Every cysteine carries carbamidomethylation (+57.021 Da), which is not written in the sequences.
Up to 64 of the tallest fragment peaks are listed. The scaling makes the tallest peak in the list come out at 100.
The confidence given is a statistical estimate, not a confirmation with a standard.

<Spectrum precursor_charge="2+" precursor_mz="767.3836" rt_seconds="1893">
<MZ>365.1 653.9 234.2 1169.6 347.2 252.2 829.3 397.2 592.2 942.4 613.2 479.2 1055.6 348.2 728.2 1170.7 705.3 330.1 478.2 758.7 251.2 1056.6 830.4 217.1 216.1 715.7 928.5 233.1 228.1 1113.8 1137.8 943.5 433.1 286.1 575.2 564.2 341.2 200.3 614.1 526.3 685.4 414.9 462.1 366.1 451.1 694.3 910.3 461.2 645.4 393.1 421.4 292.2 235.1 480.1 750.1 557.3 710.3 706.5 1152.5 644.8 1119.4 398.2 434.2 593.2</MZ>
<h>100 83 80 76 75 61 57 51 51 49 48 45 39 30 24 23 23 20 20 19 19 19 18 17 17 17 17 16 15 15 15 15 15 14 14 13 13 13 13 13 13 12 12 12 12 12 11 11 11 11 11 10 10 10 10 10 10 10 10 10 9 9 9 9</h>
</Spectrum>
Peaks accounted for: y2-H2O = 216.1, y2-NH3 = 217.1, b2 = 228.1, y2 = 234.2, b3-H2O = 347.2, b3 = 365.1, b3 M+1 = 366.1, y3 = 397.2, y3 M+1 = 398.2, a4 = 451.1, b4-H2O = 461.2, b4-NH3 = 462.1, b4 = 479.2, b4 M+1 = 480.1, y4 = 526.3, a5 = 564.2, b5-NH3 = 575.2, b5 = 592.2, b5 M+1 = 593.2, y5 = 613.2, y5 M+1 = 614.1, y11++ = 653.9, b6 = 705.3, b6 M+1 = 706.5, y6-H2O or y12++ = 710.3, y6 = 728.2, y7 = 829.3, y7 M+1 = 830.4, y8 = 942.4, y8 M+1 = 943.5, y9 = 1055.6, y9 M+1 = 1056.6, b10-H2O = 1119.4, y10-NH3 = 1152.5, y10 = 1169.6, y10 M+1 = 1170.7
Putative peptide: NLHNLITDSEYSK
Conf.: 99%
Mods: none; Calculated mass: 1532.7471 Da; Mass error: +3.6 ppm; Bond coverage: 10 of 12; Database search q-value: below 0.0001; Protein: Kanosamine-6-phosphate phosphatase (ntdB, O07565)

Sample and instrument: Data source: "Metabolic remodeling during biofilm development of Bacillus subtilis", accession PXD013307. The origin of the sample is Bacillus subtilis subsp. subtilis NCIB 3610 = ATCC 6051 = DSM 10. Sample details: strain: NCIB 3610; material: pellicle biofilm cells; time: 28 h. Proteins were cut into peptides with trypsin. The peptide ions were fragmented by HCD. The fragment scans are low resolution (about ±0.5 m/z).